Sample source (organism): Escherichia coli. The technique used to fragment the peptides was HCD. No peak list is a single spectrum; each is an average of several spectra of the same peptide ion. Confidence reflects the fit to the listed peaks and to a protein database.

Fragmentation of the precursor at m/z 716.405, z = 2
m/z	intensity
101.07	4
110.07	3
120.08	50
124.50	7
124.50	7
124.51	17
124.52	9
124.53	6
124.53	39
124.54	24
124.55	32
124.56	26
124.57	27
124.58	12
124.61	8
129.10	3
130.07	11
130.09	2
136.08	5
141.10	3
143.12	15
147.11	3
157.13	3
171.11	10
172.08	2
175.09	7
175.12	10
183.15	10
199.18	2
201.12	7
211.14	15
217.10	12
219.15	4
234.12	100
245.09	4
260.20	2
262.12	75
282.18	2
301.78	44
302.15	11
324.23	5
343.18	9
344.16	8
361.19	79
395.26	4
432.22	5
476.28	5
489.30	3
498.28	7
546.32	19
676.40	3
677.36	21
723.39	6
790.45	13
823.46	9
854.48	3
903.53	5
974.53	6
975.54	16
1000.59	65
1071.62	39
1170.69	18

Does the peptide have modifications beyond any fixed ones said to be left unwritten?
The answer is no.

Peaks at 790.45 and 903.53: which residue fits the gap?
With a residue mass of 113.08, leucine or isoleucine (L/I) matches the gap of 113.08.

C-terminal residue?
The residue is lysine (K).

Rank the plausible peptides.
NFVAPLIMGGTALK
Posterior probability: 0.99

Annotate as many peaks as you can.
y1 +K	147.11
y2 +L	260.20
y5 +GTA	489.30
y6 +G	546.32
y7 +M	677.36
y8 +I	790.45
y9 +L	903.53
y10 +P	1000.59
y11 +A	1071.62
y12 +V	1170.69
b2 +NF	262.12
b3 +V	361.19
b4 +A	432.22
y1-H2O	129.10
y1-NH3	130.09
b2-NH3	245.09
b3-H2O	343.18
b3-NH3	344.16
a2	234.12
internal VA-CO	143.12
internal VA	171.11
internal PL-CO	183.15
internal PL	211.14
internal APL	282.18
internal IMG	302.15
internal PLI	324.23
internal APLI	395.26
imm(F)	120.08

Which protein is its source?
Xanthine permease XanP (xanP, P0AGM9), residues 106 to 119.

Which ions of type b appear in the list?
b2, b3 and b4.